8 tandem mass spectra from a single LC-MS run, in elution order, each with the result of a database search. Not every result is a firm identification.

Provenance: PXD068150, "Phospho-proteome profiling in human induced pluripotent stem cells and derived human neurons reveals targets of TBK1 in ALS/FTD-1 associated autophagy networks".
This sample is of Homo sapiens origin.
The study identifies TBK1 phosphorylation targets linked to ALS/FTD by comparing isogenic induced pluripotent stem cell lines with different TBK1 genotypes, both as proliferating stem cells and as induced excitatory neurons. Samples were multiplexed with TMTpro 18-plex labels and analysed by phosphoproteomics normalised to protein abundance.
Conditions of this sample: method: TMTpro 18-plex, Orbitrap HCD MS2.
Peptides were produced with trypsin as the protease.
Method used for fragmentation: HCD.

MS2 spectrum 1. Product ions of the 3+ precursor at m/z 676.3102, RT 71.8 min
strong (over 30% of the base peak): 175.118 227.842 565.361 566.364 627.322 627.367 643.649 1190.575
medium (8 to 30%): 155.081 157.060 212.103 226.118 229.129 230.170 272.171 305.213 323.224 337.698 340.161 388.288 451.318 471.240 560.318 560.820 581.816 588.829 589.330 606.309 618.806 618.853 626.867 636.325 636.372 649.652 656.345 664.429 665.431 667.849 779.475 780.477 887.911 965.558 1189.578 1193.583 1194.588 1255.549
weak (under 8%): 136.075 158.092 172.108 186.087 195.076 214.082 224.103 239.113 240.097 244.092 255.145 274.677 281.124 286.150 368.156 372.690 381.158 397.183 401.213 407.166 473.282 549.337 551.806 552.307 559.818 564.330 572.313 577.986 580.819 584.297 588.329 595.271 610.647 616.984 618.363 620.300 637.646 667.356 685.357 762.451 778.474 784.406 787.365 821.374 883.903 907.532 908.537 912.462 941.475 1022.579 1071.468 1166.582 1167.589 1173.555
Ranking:
- [TMTpro]-SRGS[Phospho]PSSYNSSSSSPR (prob. 90%)
Formula: C72[13C]7H129N24[15N]2O34P
Matched peaks: 175.118 y1, 272.171 y2, 620.300 y6, 821.374 y8, 1071.468 y10, 1255.549 y12, 274.677 b2(2+), 158.092 y1-NH3, 255.145 y2-NH3, 337.698 b4-H3PO4(2+), 643.649 p-H3PO4(3+), 136.075 imm(Y), 305.213 whole tag

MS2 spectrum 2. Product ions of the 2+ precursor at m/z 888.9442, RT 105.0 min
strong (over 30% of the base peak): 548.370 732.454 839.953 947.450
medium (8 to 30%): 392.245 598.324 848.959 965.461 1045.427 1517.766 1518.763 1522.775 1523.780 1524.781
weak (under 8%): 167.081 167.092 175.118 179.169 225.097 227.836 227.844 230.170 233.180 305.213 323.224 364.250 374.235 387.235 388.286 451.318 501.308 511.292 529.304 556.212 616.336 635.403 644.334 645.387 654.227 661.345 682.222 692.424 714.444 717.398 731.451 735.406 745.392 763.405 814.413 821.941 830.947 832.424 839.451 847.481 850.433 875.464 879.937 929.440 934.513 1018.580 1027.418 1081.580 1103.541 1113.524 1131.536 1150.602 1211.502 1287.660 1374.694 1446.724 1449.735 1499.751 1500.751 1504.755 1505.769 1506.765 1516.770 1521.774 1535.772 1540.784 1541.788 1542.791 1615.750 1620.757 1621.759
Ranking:
- [TMTpro]-SHS[Phospho]FSDPSPK[TMTpro] (prob. 90%)
- [TMTpro]-SHSFS[Phospho]DPSPK[TMTpro] (prob. 5%)
Too few site-determining ions to place the modification firmly.
Formula: C63[13C]14H120N15[15N]4O26P
Matched peaks, assuming the first: 451.318 y1, 548.370 y2, 635.403 y3, 732.454 y4, 847.481 y5, 934.513 y6, 1081.580 y7, 392.245 b1, 529.304 b2, 1045.427 b6, 714.444 y4-H2O, 1150.602 y8-H3PO4, 1287.660 y9-H3PO4, 644.334 y9-H3PO4(2+), 511.292 b2-H2O, 598.324 b3-H3PO4, 745.392 b4-H3PO4, 832.424 b5-H3PO4, 947.450 b6-H3PO4, 1027.418 b6-H2O, 1131.536 b8-H3PO4, 1211.502 b8-H2O, 364.250 a1, 501.308 a2, 839.953 p-H3PO4(2+), 879.937 p-H2O(2+), 305.213 whole tag

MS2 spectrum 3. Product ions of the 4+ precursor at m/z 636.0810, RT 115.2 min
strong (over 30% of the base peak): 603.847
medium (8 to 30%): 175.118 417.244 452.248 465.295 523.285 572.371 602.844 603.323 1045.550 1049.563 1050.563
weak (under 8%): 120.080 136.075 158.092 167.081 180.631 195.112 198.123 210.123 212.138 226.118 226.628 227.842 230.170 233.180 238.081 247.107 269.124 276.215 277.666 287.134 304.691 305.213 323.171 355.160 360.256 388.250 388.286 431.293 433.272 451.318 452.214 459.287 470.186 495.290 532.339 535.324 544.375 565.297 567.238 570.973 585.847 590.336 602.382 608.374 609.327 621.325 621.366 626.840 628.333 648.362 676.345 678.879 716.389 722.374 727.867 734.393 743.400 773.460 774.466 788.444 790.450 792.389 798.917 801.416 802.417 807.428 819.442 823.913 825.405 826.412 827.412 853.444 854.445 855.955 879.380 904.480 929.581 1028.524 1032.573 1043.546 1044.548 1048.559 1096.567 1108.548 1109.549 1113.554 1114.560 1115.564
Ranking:
- [TMTpro]-M[Oxidation]ALPPQEDATAS[Phospho]PPRQK[TMTpro] (prob. 98%)
Formula: C94[13C]14H180N25[15N]4O36PS
Matched peaks: 451.318 y1, 929.581 y5, 465.295 y5(2+), 727.867 y10(2+), 792.389 y11(2+), 452.248 b1, 523.285 b2, 535.324 y7-H3PO4(2+), 585.847 y8-H3PO4(2+), 621.366 y9-H3PO4(2+), 678.879 y10-H3PO4(2+), 743.400 y11-H3PO4(2+), 807.428 y12-H3PO4(2+), 855.955 y13-H3PO4(2+), 904.480 y14-H3PO4(2+), 459.287 b2-CH4SO, 572.371 b3-CH4SO, 495.290 a2, 608.374 a3, 323.171 internal PPQ, 355.160 internal PQE, 452.214 internal PPQE, 470.186 internal PQED, 567.238 internal PPQED, 305.213 whole tag

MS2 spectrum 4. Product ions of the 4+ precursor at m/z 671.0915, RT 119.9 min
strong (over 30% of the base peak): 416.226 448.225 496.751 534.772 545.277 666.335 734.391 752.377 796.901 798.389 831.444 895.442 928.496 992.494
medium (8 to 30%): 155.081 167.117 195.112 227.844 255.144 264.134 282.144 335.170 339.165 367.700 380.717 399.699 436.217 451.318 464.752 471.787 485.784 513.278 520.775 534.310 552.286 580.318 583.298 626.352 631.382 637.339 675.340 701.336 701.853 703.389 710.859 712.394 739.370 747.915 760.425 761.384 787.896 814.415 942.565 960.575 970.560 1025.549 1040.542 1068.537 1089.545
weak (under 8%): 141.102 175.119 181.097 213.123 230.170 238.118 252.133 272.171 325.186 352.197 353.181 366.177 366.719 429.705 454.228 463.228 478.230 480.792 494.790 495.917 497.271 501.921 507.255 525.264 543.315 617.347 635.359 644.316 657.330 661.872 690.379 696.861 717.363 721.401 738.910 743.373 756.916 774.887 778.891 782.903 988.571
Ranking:
- [TMTpro]-TRS[Phospho]EPLPPSATAPPPPGPM[Oxidation]QPR (prob. 60%)
- [TMTpro]-T[Phospho]RSEPLPPSATAPPPPGPM[Oxidation]QPR (prob. 40%)
Too few site-determining ions to place the modification firmly.
Matched peaks, assuming the first: 175.119 y1, 272.171 y2, 644.316 y5, 701.336 y6, 798.389 y7, 399.699 y7(2+), 895.442 y8, 448.225 y8(2+), 992.494 y9, 496.751 y9(2+), 1089.545 y10, 545.277 y10(2+), 429.705 b4(2+), 478.230 b5(2+), 1068.537 b6, 534.772 b6(2+), 583.298 b7(2+), 675.340 b9(2+), 710.859 b10(2+), 761.384 b11(2+), 796.901 b12(2+), 255.144 y2-NH3, 580.318 y5-CH4SO, 637.339 y6-CH4SO, 734.391 y7-CH4SO, 367.700 y7-CH4SO(2+), 831.444 y8-CH4SO, 416.226 y8-CH4SO(2+), 928.496 y9-CH4SO, 464.752 y9-CH4SO(2+), 1025.549 y10-CH4SO, 513.278 y10-CH4SO(2+), 631.382 b3-H3PO4, 760.425 b4-H3PO4, 380.717 b4-H3PO4(2+), 970.560 b6-H3PO4, 485.784 b6-H3PO4(2+), 534.310 b7-H3PO4(2+), 626.352 b9-H3PO4(2+), 666.335 b9-H2O(2+), 661.872 b10-H3PO4(2+), 701.853 b10-H2O(2+), 712.394 b11-H3PO4(2+), 752.377 b11-H2O(2+), 747.915 b12-H3PO4(2+), 787.896 b12-H2O(2+), 1040.542 a6, 155.081 internal PG, 167.117 internal PP-CO, 195.112 internal PP, 252.133 internal PPG, 264.134 internal PPS-H2O, 282.144 internal PPS, 353.181 internal PPSA, 454.228 internal PPSAT, 525.264 internal PPSATA

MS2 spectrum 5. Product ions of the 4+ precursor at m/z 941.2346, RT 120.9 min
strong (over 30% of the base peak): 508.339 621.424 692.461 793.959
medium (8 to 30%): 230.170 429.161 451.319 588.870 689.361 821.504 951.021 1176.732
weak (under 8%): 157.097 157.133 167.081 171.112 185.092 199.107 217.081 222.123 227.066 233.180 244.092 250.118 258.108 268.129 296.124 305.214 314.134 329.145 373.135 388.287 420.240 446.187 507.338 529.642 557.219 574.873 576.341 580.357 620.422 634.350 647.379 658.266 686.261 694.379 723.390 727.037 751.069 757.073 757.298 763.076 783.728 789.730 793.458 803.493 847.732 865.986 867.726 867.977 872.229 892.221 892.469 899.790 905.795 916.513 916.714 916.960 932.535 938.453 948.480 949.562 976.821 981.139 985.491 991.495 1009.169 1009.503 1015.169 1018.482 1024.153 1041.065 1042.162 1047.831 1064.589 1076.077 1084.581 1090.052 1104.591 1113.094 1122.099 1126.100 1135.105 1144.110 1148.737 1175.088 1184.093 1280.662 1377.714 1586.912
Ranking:
- [TMTpro]-DRAPK[TMTpro]PPTDGSTS[Phospho]PTSTPSEDQEALGK[TMTpro] (prob. 95%)
Formula: C138[13C]21H261N36[15N]6O59P
Matched peaks: 451.319 y1, 508.339 y2, 621.424 y3, 692.461 y4, 821.504 y5, 949.562 y6, 1064.589 y7, 1280.662 y9, 1377.714 y10, 689.361 y10(2+), 420.240 b1, 576.341 b2, 647.379 b3, 1176.732 b5, 588.870 b5(2+), 1586.912 b9, 793.959 b9(2+), 529.642 b9(3+), 865.986 b11(2+), 916.513 b12(2+), 938.453 b21(3+), 981.139 b22(3+), 1024.153 b23(3+), 1047.831 b24(3+), 803.493 y5-H2O, 932.535 y6-NH3, 916.960 y15-H3PO4(2+), 580.357 b5-NH3(2+), 951.021 b13-H3PO4(2+), 991.495 b13-NH3(2+), 1090.052 b15-H2O(2+), 1144.110 b17-H3PO4(2+), 1184.093 b17-H2O(2+), 1148.737 a5, 157.097 internal PS-CO, 167.081 internal PS-H2O, 171.112 internal LG, 185.092 internal PS, 199.107 internal PT, 217.081 internal TD, 244.092 internal DQ, 258.108 internal QE, 296.124 internal PTD-H2O, 314.134 internal PTD, 329.145 internal QEA, 373.135 internal EDQ, 429.161 internal PSED, 557.219 internal PSEDQ, 686.261 internal PSEDQE, 305.214 whole tag

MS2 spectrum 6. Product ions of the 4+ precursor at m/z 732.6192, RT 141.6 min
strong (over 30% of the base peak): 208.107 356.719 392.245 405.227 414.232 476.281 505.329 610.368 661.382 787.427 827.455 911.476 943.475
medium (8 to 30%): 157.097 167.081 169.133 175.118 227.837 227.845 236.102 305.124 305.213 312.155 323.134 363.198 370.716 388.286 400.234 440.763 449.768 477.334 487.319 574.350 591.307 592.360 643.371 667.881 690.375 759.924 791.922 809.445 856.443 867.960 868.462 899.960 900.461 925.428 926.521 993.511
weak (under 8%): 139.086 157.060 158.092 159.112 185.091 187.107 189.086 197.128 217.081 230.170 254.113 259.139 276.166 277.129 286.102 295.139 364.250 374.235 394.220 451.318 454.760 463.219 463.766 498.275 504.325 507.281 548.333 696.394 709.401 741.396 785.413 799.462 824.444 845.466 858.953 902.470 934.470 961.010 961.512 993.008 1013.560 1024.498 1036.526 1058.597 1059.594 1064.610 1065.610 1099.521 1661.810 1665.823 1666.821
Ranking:
- [TMTpro]-SISS[Phospho]PSVSSETM[Oxidation]DK[TMTpro]PVDLSTR (prob. 98%)
Formula: C107[13C]14H206N27[15N]4O47PS
Matched peaks: 175.118 y1, 276.166 y2, 363.198 y3, 476.281 y4, 591.307 y5, 690.375 y6, 787.427 y7, 394.220 y7(2+), 610.368 y8(2+), 667.881 y9(2+), 741.396 y10(2+), 791.922 y11(2+), 856.443 y12(2+), 899.960 y13(2+), 943.475 y14(2+), 993.008 y15(2+), 1036.526 y16(2+), 392.245 b1, 505.329 b2, 592.360 b3, 158.092 y1-NH3, 259.139 y2-NH3, 709.401 y10-CH4SO(2+), 759.924 y11-CH4SO(2+), 824.444 y12-CH4SO(2+), 867.960 y13-CH4SO(2+), 911.476 y14-CH4SO(2+), 934.470 y14-H2O(2+), 961.010 y15-CH4SO(2+), 487.319 b2-H2O, 574.350 b3-H2O, 661.382 b4-H3PO4, 845.466 b6-H3PO4, 925.428 b6-H2O, 1024.498 b7-H2O, 364.250 a1, 477.334 a2, 157.097 internal PS-CO, 159.112 internal SV-CO, 167.081 internal PS-H2O, 169.133 internal PV-CO, 185.091 internal PS, 187.107 internal SV, 189.086 internal ST, 197.128 internal PV, 217.081 internal SE, 312.155 internal PVD, 548.333 internal DK[TMTpro], 305.213 whole tag, 868.462 y13-CH4SO(2+)+i, 900.461 y13(2+)+i, 961.512 y15-CH4SO(2+)+i, 993.511 y15(2+)+i

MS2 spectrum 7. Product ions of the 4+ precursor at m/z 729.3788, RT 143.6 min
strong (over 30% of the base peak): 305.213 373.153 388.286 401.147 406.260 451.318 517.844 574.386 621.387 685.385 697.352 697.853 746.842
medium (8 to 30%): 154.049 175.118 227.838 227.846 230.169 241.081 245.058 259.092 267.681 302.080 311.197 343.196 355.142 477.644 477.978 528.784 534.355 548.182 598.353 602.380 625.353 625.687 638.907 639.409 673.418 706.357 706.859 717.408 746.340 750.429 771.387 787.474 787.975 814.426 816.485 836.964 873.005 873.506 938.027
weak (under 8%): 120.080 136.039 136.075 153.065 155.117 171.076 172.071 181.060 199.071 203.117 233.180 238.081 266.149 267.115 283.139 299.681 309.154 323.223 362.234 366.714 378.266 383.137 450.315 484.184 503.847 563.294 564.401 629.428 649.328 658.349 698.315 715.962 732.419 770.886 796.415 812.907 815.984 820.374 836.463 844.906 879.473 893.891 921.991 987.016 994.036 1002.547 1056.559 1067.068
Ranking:
- [TMTpro]-TPVK[TMTpro]LES[Phospho]IDGNEEESM[Oxidation]K[TMTpro] (prob. 99%)
Formula: C103[13C]21H208N23[15N]6O45PS
Matched peaks: 451.318 y1, 598.353 y2, 299.681 y2(2+), 685.385 y3, 343.196 y3(2+), 814.426 y4, 406.260 b1, 602.380 b3, 517.844 b4(2+), 574.386 b5(2+), 638.907 b6(2+), 836.463 b9(2+), 921.991 b11(2+), 534.355 y2-CH4SO, 267.681 y2-CH4SO(2+), 621.387 y3-CH4SO, 311.197 y3-CH4SO(2+), 750.429 y4-CH4SO, 796.415 y4-H2O, 879.473 y5-CH4SO, 673.418 b7-H3PO4(2+), 787.474 b9-H3PO4(2+), 815.984 b10-H3PO4(2+), 873.005 b11-H3PO4(2+), 378.266 a1, 629.428 internal PVK[TMTpro], 305.213 whole tag, 639.409 b6(2+)+i, 787.975 b9-H3PO4(2+)+i, 873.506 b11-H3PO4(2+)+i

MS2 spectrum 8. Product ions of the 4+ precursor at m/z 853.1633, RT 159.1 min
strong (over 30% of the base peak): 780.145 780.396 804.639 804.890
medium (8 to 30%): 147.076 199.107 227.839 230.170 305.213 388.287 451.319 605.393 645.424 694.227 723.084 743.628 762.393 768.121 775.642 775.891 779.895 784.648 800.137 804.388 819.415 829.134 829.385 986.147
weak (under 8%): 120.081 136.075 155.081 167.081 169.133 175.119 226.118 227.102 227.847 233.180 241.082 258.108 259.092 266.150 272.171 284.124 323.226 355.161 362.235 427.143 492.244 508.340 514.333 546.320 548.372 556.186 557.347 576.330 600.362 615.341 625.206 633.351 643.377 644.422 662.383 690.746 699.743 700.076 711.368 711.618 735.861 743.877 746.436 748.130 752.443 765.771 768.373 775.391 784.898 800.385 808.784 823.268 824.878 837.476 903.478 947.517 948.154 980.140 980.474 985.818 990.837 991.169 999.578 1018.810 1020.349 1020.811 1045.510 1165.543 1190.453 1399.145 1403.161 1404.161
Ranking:
- [TMTpro]-GPSSEGPEEEDGEGFSFK[TMTpro]YS[Phospho]PGK[TMTpro] (prob. 90%)
Formula: C129[13C]21H225N28[15N]6O53P
Matched peaks: 451.319 y1, 508.340 y2, 605.393 y3, 903.478 y10(2+), 362.235 b1, 546.320 b3, 633.351 b4, 762.393 b5, 819.415 b6, 1045.510 b8, 837.476 y5-H3PO4, 752.443 y8-H3PO4(2+), 947.517 y12-H3PO4(2+), 615.341 b4-H2O, 120.081 imm(F), 136.075 imm(Y), 305.213 whole tag